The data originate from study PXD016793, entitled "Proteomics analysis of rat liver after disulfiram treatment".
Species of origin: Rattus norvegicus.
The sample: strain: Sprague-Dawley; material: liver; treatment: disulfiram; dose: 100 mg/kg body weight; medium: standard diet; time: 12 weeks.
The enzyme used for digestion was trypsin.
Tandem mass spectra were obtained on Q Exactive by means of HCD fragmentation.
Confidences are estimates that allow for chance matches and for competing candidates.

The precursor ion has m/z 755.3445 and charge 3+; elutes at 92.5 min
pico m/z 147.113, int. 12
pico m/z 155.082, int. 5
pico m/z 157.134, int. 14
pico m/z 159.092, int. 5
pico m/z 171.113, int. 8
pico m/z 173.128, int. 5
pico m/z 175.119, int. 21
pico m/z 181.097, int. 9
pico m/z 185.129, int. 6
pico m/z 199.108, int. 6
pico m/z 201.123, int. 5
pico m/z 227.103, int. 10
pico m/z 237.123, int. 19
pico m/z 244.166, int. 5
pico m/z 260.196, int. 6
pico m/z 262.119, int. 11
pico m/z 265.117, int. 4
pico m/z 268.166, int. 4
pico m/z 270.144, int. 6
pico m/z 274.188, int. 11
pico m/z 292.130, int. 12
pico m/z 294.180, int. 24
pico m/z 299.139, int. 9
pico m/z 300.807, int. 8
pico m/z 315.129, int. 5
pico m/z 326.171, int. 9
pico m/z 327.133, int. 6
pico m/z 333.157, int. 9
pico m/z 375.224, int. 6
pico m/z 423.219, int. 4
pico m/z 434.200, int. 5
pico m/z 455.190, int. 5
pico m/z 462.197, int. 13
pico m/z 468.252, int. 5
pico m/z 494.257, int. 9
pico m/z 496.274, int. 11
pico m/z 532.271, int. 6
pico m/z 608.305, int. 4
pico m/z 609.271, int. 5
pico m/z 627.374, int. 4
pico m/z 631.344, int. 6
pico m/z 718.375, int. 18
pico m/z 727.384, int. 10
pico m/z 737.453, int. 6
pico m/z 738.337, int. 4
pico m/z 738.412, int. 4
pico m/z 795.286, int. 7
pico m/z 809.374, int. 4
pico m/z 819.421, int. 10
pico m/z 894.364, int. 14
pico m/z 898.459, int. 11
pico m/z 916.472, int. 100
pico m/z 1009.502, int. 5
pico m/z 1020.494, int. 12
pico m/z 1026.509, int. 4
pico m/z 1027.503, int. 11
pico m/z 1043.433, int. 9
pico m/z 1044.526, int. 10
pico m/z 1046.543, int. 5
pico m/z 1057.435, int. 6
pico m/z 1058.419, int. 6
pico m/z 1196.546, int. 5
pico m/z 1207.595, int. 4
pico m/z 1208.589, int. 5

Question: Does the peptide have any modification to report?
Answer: Yes; carbamidomethylation on C4.

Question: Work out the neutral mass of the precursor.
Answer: By the relation M = (m/z − 1.00728) × 3, M is 2263.012 Da.

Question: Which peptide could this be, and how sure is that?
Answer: TYGC[Carbamidomethyl]SPEVYYQPTSVEEVR (confidence 0.99)

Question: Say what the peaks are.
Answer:
int(PT-CO): 171.113
y1: 175.119
int(PT-H2O): 181.097
int(PT): 199.108
int(PE): 227.103
a2: 237.123
b2: 265.117
y2: 274.188
int(YQ): 292.130
int(YY-CO): 299.139
int(PEV): 326.171
int(YY): 327.133
int(YYQ): 455.190
y4: 532.271
y5: 631.344
y6: 718.375
b7: 795.286
y7: 819.421
b8: 894.364
y8-H2O: 898.459
y8: 916.472
y9-H2O: 1026.509
y9-NH3: 1027.503
y9: 1044.526
b9: 1057.435
y10: 1207.595
y10 13C: 1208.589

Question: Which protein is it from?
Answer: L-gulonolactone oxidase (Gulo, P10867), residues 16 to 34.

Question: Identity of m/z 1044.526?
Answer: m/z 1044.526: y9, the last 9 residues (QPTSVEEVR), charge 1+.